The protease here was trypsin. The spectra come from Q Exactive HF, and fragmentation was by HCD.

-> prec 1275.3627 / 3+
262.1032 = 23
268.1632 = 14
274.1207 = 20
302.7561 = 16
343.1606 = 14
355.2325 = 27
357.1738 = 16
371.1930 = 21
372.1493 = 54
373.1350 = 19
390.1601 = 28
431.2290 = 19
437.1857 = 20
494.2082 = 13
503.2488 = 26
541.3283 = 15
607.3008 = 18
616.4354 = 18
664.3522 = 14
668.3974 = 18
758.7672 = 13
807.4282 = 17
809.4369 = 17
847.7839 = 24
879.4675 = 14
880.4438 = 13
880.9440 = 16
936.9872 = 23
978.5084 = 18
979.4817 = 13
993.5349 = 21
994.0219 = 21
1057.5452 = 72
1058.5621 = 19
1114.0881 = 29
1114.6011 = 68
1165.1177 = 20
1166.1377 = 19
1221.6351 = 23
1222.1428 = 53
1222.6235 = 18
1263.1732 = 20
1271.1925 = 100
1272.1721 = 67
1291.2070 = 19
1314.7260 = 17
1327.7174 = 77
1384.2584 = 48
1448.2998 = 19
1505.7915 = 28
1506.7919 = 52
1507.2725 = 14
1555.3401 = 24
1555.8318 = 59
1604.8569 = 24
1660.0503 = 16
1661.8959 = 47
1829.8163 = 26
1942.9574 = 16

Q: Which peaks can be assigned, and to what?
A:
ion	m/z
y2 +EN	262.10
y3 +Q	390.16
y4 +I	503.25
y9	1057.55
b3 +PLG	268.16
b4 +Y	431.23
b15^2+	880.44
b16^2+ +L	936.99
b17^2+ +L	993.53
b19^2+ +QL	1114.09
b21^2+ +TN	1221.64
b22^2+ +V	1271.19
b23^2+ +L	1327.72
b24^2+ +L	1384.26
b25^2+ +Q	1448.30
b26^2+ +D	1505.79
b27^2+ +V	1555.34
b28^2+ +V	1604.86
y3-H2O	372.15
y3-NH3	373.14
internal-QDV	343.16
internal-LLQ	355.23
internal-LQD	357.17
internal-QEL	371.19
b15^2+ isotope	880.94
b21^2+ isotope	1222.14
b27^2+ isotope	1555.83

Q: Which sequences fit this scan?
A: PLGYPLDRPIHNEQELLQLTNVLLQDVVIIQEN
Reliability: very strong, 99%